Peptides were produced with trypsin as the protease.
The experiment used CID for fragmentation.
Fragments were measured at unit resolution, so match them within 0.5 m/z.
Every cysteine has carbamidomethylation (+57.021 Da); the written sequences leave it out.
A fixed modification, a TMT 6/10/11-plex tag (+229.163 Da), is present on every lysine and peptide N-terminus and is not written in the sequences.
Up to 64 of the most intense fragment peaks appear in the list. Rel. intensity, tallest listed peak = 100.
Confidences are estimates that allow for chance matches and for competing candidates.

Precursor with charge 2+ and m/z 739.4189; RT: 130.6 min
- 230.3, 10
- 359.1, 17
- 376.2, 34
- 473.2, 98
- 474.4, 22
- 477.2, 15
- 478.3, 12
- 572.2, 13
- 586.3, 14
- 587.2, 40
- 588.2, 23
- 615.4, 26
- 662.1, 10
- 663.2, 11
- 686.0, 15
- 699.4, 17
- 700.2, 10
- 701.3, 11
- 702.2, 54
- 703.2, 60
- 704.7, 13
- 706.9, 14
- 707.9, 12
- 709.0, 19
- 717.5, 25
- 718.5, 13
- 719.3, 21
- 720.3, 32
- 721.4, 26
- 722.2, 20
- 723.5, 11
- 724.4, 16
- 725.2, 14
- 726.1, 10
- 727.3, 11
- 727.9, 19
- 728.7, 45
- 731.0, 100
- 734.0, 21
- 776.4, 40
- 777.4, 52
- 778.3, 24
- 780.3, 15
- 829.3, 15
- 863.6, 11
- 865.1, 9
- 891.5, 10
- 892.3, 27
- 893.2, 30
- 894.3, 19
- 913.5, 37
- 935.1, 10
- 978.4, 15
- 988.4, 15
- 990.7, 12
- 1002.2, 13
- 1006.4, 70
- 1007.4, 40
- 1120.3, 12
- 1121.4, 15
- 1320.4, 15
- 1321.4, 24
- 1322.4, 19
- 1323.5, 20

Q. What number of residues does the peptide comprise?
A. 8 residues long.

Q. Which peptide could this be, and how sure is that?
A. ELDDWLTK
Certainty: 0.98
Next best: nothing close

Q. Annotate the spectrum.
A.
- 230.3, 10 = unassigned
- 359.1, 17 = b1
- 376.2, 34 = y1
- 473.2, 98 = unassigned
- 474.4, 22 = unassigned
- 477.2, 15 = y2
- 478.3, 12 = unassigned
- 572.2, 13 = unassigned
- 586.3, 14 = unassigned
- 587.2, 40 = b3
- 588.2, 23 = unassigned
- 615.4, 26 = unassigned
- 662.1, 10 = unassigned
- 663.2, 11 = unassigned
- 686.0, 15 = unassigned
- 699.4, 17 = unassigned
- 700.2, 10 = unassigned
- 701.3, 11 = unassigned
- 702.2, 54 = b4
- 703.2, 60 = unassigned
- 704.7, 13 = unassigned
- 706.9, 14 = unassigned
- 707.9, 12 = unassigned
- 709.0, 19 = unassigned
- 717.5, 25 = unassigned
- 718.5, 13 = unassigned
- 719.3, 21 = unassigned
- 720.3, 32 = unassigned
- 721.4, 26 = unassigned
- 722.2, 20 = unassigned
- 723.5, 11 = unassigned
- 724.4, 16 = unassigned
- 725.2, 14 = unassigned
- 726.1, 10 = unassigned
- 727.3, 11 = unassigned
- 727.9, 19 = unassigned
- 728.7, 45 = unassigned
- 731.0, 100 = unassigned
- 734.0, 21 = unassigned
- 776.4, 40 = y4
- 777.4, 52 = unassigned
- 778.3, 24 = unassigned
- 780.3, 15 = unassigned
- 829.3, 15 = unassigned
- 863.6, 11 = unassigned
- 865.1, 9 = unassigned
- 891.5, 10 = y5
- 892.3, 27 = unassigned
- 893.2, 30 = unassigned
- 894.3, 19 = unassigned
- 913.5, 37 = unassigned
- 935.1, 10 = unassigned
- 978.4, 15 = unassigned
- 988.4, 15 = unassigned
- 990.7, 12 = unassigned
- 1002.2, 13 = unassigned
- 1006.4, 70 = y6
- 1007.4, 40 = y6 iso1
- 1120.3, 12 = unassigned
- 1121.4, 15 = unassigned
- 1320.4, 15 = unassigned
- 1321.4, 24 = unassigned
- 1322.4, 19 = unassigned
- 1323.5, 20 = unassigned

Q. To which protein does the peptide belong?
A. Dystrophin (Dmd, P11531, Mus musculus), residues 461 to 468.

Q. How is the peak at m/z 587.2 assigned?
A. The peak at m/z 587.2 is the ion b3, which here means the first 3 residues (ELD), charge 1+.

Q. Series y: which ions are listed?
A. y1, y2, y4, y5 and y6.

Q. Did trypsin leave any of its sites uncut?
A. Count: 0.